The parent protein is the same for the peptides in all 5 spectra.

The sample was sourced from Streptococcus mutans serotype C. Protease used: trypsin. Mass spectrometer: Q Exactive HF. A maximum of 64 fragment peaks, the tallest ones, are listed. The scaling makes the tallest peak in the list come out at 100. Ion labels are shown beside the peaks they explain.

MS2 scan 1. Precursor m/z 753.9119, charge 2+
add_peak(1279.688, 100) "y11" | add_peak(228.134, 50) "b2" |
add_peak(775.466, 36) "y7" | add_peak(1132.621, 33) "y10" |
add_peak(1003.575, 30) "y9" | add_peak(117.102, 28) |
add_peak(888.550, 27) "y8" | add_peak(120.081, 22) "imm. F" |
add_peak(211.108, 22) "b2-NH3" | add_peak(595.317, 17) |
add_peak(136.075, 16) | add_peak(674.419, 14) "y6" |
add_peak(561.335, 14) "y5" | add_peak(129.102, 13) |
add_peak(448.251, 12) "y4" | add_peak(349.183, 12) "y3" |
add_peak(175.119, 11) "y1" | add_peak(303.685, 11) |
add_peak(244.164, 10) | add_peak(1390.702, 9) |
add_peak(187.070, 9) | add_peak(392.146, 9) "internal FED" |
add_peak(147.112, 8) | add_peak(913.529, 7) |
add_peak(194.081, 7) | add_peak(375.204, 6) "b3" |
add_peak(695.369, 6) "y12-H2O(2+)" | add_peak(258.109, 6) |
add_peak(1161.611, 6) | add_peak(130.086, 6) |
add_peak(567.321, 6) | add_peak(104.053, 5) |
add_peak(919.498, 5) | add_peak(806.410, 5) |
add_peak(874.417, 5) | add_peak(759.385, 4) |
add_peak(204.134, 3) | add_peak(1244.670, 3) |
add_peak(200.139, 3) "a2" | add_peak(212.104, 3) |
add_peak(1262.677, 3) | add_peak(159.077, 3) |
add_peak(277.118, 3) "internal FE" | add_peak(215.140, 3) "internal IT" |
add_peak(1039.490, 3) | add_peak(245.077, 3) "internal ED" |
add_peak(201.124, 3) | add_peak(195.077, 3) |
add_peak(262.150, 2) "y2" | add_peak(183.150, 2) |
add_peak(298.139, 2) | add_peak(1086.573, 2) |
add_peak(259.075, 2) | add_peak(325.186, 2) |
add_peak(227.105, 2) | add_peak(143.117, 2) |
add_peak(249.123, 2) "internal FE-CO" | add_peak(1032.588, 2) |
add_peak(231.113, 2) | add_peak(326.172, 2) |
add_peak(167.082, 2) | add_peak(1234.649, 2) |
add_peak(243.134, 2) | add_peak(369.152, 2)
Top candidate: VQFEDITLLVSSR, near certain

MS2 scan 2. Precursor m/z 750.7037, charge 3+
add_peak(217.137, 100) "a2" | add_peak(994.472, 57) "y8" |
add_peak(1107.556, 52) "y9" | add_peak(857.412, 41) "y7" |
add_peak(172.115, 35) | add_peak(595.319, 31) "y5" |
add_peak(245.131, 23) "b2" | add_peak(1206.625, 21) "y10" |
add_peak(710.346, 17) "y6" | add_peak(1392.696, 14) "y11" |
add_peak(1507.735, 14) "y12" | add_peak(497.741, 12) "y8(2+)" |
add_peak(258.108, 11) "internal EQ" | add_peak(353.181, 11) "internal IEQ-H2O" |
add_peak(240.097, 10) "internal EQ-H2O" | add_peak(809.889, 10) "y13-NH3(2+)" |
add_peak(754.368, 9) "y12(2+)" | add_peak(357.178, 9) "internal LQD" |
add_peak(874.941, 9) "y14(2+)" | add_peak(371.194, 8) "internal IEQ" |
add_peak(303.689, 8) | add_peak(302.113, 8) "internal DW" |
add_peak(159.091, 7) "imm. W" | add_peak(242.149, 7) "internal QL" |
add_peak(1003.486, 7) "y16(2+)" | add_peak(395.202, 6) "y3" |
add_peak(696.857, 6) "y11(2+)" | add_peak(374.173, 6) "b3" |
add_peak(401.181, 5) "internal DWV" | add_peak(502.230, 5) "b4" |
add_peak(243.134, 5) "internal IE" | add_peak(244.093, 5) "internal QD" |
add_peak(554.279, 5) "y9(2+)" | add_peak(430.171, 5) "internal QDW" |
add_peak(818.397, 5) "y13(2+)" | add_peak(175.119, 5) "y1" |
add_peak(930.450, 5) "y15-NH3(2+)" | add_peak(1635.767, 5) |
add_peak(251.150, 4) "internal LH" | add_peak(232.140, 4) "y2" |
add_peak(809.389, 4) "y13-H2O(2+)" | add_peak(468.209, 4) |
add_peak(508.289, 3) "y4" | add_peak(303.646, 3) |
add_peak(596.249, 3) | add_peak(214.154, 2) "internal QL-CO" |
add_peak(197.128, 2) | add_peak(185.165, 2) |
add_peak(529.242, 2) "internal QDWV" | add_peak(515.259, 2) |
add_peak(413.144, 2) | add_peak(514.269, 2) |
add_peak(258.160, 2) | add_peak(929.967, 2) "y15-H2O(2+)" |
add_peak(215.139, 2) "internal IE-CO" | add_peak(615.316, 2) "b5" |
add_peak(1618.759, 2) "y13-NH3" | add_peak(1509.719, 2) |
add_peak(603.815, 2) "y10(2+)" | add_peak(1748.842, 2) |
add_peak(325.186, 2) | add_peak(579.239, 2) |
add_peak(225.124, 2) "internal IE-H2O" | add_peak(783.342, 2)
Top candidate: MIEQLQDWVLHFDSLYGR, near certain

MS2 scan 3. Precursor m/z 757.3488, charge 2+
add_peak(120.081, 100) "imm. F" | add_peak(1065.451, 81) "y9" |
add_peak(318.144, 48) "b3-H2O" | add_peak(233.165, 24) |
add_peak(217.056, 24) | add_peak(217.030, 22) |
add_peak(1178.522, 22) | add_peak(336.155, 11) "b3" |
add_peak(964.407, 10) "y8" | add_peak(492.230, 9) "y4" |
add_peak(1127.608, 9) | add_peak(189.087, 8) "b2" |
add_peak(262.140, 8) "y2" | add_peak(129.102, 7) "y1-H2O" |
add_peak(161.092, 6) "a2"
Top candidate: TSFITDEDLTEDK, near certain

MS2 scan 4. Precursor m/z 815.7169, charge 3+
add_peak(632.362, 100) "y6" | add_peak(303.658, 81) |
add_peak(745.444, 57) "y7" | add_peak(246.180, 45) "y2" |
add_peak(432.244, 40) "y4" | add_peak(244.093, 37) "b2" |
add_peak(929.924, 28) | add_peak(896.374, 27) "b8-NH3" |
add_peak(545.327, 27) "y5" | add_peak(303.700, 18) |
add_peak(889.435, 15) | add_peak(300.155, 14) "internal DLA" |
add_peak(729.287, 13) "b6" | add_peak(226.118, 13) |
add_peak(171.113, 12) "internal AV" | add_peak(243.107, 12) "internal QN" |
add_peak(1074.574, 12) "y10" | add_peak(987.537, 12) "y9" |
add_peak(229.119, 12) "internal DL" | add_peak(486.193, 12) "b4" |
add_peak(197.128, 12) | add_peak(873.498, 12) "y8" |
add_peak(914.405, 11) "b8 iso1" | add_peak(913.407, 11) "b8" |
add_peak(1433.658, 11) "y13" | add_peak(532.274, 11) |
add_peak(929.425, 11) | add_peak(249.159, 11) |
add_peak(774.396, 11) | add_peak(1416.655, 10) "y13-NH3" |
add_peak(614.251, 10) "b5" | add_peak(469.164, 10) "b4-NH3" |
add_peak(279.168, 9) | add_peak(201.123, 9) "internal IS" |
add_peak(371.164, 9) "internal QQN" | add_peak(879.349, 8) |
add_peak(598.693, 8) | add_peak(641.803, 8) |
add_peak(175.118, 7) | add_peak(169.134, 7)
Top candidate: DQQNQDLAVEDDSNQISLGEVK, near certain

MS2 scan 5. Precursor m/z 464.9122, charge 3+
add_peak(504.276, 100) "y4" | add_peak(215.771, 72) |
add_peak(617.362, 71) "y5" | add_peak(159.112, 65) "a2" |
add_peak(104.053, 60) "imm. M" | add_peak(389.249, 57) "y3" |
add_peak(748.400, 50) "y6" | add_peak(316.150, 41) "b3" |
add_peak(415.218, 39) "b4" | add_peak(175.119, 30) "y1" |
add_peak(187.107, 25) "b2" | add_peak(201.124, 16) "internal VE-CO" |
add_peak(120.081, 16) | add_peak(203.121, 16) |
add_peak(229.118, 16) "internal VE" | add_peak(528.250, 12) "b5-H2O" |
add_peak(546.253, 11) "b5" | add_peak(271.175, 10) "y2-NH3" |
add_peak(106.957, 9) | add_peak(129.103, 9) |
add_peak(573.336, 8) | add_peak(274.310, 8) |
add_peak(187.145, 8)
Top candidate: SVEVMVMLDTLR, near certain

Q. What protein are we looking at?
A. ATP-dependent helicase/nuclease subunit A (addA, Q8DT76).

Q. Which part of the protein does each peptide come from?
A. MIEQLQDWVLHFDSLYGR (282-299), DQQNQDLAVEDDSNQISLGEVK (537-558), VQFEDITLLVSSR (573-585), SVEVMVMLDTLR (614-625), TSFITDEDLTEDK (946-958).

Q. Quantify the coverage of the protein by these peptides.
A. Covered: 78 of 1212 residues = 6%.